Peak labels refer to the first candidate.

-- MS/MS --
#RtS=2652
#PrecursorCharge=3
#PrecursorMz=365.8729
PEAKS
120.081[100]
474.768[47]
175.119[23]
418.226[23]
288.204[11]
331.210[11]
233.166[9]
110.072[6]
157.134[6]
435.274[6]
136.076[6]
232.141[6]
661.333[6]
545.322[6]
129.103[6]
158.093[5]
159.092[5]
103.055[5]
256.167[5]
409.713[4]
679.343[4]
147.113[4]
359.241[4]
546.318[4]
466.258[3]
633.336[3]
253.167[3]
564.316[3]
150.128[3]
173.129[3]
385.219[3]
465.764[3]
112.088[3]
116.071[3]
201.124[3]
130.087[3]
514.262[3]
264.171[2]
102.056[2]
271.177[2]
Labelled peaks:
147.11	y1 +K
474.77	y8^2+
679.34	b6
418.23	b7^2+ +R
129.10	y1-H2O
130.09	y1-NH3
465.76	y8-H2O^2+
466.26	y8-NH3^2+
661.33	b6-H2O
409.71	b7-NH3^2+
233.17	a2
112.09	imm. R-NH3
120.08	imm. F
136.08	imm. Y
Match: FLYSAPRNK (confidence 75%)

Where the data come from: Source species: Homo sapiens. Sample details: strain: SK-MEL-103; material: cells; treatment: bait: FLAG-S-NRAS Q61R; extract: tandem affinity purification (anti-FLAG then S-protein). The proteins were cleaved with trypsin. The mass spectrometer used was Q Exactive, with HCD as the fragmentation method.